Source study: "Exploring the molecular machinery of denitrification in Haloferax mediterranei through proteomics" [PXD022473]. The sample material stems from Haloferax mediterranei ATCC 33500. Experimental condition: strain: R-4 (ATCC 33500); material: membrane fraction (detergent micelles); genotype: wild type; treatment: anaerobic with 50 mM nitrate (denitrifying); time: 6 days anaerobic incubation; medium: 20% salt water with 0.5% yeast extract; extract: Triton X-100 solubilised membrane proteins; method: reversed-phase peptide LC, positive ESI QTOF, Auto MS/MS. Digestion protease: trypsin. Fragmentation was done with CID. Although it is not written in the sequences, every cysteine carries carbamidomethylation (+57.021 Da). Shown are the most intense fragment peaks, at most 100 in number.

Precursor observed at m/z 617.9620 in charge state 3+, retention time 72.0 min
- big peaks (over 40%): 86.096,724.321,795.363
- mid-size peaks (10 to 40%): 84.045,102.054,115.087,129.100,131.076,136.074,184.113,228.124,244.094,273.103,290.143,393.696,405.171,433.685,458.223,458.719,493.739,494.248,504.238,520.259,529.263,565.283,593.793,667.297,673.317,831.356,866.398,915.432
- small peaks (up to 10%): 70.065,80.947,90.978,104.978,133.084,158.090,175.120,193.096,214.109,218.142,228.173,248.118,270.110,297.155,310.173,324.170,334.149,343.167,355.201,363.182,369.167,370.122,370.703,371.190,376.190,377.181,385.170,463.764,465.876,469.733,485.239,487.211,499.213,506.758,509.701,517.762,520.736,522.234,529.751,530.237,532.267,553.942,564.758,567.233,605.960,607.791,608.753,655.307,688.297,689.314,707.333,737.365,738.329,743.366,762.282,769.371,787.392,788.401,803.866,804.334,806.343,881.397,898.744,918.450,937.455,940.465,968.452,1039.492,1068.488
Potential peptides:
#1 QVGTESALEAAAGYVDDR, probability 0.99
Elemental formula: C77H122N22O31
Monoisotopic mass: 1850.8646 Da
Precursor mass error: -0.3 ppm
Matched intensity: 39%
Source protein: HEAT repeat domain-containing protein (HFX_1018, I3R3C6)
Residues: 377-394
Taxon: Haloferax mediterranei
Measured neutral mass: 1850.864 Da
Peak assignments: [(175.12, "y1"), (290.14, "y2"), (405.17, "y3"), (504.24, "y4"), (667.30, "y5"), (334.15, "y5^2"), (724.32, "y6"), (795.36, "y7"), (866.40, "y8"), (937.46, "y9"), (673.32, "b7"), (915.43, "b9"), (158.09, "y1-17"), (487.21, "y4-17"), (803.87, "y16-18^2"), (655.31, "b7-18"), (769.37, "b8-17"), (968.45, "b10-18"), (1039.49, "b11-18"), (84.05, "immonium E-18"), (86.10, "immonium L/I"), (102.05, "immonium E"), (136.07, "immonium Y")]